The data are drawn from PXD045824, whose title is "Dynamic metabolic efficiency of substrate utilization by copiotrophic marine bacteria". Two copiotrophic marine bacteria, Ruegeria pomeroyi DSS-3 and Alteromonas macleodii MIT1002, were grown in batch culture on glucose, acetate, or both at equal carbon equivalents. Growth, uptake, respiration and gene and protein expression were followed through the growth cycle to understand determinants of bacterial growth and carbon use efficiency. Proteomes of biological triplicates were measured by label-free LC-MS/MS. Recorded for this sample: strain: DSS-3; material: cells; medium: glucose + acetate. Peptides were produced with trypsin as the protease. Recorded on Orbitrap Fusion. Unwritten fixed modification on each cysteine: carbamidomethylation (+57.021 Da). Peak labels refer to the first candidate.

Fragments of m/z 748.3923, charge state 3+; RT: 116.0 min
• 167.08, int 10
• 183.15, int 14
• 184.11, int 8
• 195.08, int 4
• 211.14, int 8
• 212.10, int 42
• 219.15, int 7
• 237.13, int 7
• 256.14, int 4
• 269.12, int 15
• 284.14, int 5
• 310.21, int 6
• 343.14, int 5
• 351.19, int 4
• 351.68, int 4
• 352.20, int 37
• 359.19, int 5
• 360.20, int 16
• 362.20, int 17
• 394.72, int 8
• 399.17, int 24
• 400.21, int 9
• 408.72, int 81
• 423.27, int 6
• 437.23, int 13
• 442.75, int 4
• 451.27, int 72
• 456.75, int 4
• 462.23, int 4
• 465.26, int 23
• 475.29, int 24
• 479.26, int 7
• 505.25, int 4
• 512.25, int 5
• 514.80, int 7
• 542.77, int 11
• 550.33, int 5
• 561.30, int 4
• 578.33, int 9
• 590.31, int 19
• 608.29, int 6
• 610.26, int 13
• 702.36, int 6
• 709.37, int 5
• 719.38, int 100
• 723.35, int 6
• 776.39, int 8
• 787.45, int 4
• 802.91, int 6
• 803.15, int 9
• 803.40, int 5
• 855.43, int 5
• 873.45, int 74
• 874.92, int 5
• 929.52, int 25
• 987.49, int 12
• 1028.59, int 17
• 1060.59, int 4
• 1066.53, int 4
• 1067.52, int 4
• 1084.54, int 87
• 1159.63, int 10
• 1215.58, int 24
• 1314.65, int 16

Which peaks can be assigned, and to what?
int(PL-CO)	183.15
int(NP-CO)	184.11
int(PL)	211.14
int(NP)	212.10
int(HV)	237.13
int(PW-CO)	256.14
int(PGN)	269.12
int(PW)	284.14
int(PLV)	310.21
int(MPN)	343.14
b7-H2O++	351.19
b7-NH3++	351.68
b3	352.20
b7++	360.20
y4	362.20
int(PWD)	399.17
b8-NH3++	400.21
b8++	408.72
a4	423.27
y8++	437.23
b4	451.27
b9-NH3++	456.75
b9++	465.26
y5	475.29
int(PGNPL)	479.26
int(PWDI)	512.25
b10++	514.80
y10++	542.77
int(PGNPLV)	578.33
y6	590.31
y11++	608.29
int(PNPWD)	610.26
b7-NH3	702.36
b7	719.38
int(PNPWDI)	723.35
y7	776.39
y8-H2O	855.43
y8	873.45
b9	929.52
y9	987.49
b10	1028.59
y10-H2O	1066.53
y10-NH3	1067.52
y10	1084.54
b11	1159.63
y11	1215.58
y12	1314.65

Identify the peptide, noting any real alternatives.
TLHVPGNPLVMPNPWDIGSAK [99%]

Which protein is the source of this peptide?
Carboxyvinyl-carboxyphosphonate phosphorylmutase (SPO1085, Q5LUG9, Ruegeria pomeroyi), residues 12 to 32.